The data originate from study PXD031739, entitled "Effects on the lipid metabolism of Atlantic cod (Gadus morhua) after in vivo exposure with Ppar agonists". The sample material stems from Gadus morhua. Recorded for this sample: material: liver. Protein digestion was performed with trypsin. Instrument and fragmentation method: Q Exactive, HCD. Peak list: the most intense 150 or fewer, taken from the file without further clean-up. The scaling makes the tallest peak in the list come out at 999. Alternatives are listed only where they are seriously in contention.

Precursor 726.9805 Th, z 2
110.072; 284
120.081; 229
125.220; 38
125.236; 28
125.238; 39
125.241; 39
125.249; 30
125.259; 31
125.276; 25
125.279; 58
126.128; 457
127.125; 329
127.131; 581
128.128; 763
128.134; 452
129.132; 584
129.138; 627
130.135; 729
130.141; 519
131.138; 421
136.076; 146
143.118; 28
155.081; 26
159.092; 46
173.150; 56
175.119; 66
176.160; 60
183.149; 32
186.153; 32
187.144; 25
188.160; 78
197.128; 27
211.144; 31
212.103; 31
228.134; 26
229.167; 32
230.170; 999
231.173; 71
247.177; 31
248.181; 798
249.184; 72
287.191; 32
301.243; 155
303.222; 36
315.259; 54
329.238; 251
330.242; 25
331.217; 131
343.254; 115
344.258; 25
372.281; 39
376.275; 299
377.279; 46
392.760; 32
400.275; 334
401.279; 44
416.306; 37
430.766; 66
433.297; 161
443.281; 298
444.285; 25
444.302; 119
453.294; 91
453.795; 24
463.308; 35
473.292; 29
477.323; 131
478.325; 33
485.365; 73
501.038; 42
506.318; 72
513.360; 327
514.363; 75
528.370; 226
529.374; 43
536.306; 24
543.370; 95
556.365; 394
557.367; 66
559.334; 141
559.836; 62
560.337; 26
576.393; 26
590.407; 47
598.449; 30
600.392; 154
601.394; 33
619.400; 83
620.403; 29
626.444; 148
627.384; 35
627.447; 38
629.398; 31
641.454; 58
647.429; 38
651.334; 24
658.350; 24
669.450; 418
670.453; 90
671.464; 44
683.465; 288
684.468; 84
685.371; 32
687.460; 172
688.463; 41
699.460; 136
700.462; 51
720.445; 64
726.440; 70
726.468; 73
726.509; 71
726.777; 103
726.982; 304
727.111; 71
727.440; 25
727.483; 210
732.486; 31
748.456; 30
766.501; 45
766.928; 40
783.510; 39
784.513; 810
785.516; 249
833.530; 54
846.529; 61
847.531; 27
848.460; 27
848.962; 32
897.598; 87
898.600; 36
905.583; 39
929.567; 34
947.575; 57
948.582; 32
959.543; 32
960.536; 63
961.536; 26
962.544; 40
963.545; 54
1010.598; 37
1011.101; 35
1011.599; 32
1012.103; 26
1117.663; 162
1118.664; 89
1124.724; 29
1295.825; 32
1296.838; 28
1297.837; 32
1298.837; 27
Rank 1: (tmt)-VNILPPLTK(tmt) (confidence 99%)
Mods: a TMT 6/10/11-plex tag on the N-terminus and a TMT 6/10/11-plex tag on K9 | Molecular formula: C63[13C]8H123N13[15N]2O16 | Theoretical neutral mass: 1451.9481 Da | Mass error: -1.2 ppm | Bond coverage: 8 of 8 | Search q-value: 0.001 | Protein: Asteroid homolog 1 (ASTE1, A0A8C5CXT4) | Residues: 112-120 | Protein's organism: Gadus morhua
Fragment assignments: [(376.275, "y1+"), (477.323, "y2+"), (590.407, "y3+"), (687.460, "y4+"), (784.513, "y5+"), (392.760, "y5++"), (897.598, "y6+"), (1124.724, "y8+"), (329.238, "b1+"), (443.281, "b2+"), (556.365, "b3+"), (669.450, "b4+"), (766.501, "b5+"), (846.529, "b6-NH3+"), (301.243, "a1+"), (528.370, "a3+"), (641.454, "a4+"), (726.982, "prec++"), (230.170, "cleaved tag"), (126.128, "reporter ion"), (127.125, "reporter ion"), (127.131, "reporter ion"), (128.128, "reporter ion"), (128.134, "reporter ion"), (129.132, "reporter ion"), (129.138, "reporter ion"), (130.135, "reporter ion"), (130.141, "reporter ion"), (131.138, "reporter ion"), (231.173, "cleaved tag isotope"), (330.242, "b1+ isotope"), (377.279, "y1+ isotope"), (444.285, "b2+ isotope"), (478.325, "y2+ isotope"), (529.374, "a3+ isotope"), (557.367, "b3+ isotope"), (670.453, "b4+ isotope"), (688.463, "y4+ isotope"), (727.483, "prec++ isotope"), (785.516, "y5+ isotope"), (847.531, "b6-NH3+ isotope"), (898.600, "y6+ isotope")]